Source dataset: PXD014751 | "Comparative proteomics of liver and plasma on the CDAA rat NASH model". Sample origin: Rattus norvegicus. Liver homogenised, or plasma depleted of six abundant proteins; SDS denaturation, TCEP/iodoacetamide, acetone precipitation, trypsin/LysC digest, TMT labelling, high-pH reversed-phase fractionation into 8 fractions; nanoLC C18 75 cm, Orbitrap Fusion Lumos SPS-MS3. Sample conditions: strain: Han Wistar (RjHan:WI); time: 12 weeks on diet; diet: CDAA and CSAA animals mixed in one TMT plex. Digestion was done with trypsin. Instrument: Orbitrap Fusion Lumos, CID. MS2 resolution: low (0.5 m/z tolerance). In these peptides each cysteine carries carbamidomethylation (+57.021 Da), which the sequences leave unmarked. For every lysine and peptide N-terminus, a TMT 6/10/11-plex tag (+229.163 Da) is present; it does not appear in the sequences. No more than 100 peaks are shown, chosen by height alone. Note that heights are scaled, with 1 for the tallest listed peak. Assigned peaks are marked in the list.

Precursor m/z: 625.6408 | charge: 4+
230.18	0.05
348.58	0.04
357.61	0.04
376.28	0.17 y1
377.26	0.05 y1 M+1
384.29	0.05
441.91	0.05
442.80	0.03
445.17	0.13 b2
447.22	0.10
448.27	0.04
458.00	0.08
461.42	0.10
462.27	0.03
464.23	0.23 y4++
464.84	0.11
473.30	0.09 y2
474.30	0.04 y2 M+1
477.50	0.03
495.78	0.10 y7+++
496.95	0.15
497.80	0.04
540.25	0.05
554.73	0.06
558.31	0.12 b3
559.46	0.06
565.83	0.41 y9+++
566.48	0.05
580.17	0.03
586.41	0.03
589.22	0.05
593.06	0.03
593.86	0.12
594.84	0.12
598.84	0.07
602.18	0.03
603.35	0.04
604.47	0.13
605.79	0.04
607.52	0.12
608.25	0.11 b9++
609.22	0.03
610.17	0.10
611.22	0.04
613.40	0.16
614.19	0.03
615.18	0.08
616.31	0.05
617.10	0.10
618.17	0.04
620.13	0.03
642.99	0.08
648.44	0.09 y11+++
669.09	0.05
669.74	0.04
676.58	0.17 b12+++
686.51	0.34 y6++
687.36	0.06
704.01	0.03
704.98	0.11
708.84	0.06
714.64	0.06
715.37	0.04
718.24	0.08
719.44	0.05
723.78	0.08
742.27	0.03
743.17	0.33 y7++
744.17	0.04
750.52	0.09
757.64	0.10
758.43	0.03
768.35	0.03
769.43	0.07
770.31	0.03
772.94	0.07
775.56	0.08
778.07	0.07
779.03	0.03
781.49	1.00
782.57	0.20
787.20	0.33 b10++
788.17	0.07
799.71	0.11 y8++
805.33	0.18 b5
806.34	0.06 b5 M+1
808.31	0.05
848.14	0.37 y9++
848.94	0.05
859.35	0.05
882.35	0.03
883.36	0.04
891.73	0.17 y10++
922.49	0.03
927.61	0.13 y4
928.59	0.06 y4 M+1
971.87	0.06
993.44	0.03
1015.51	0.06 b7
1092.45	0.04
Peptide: TNICSPIISKPKPK
Probability correct: 99%
Modified residues: only the fixed ones
Chemical formula: C102[13C]16H203N23[15N]4O28S
Theoretical neutral mass: 2498.5430 Da
Mass error: -3.5 ppm
Explained intensity: 40%
Protein match: Heat shock 70 kDa protein 4 (Hspa4, O88600)
Position in protein: 776-789
Observed mass: 2498.534 Da
Specificity: one end was not made by the enzyme
Order not fixed by the main ion series: T1-N2, P11-K12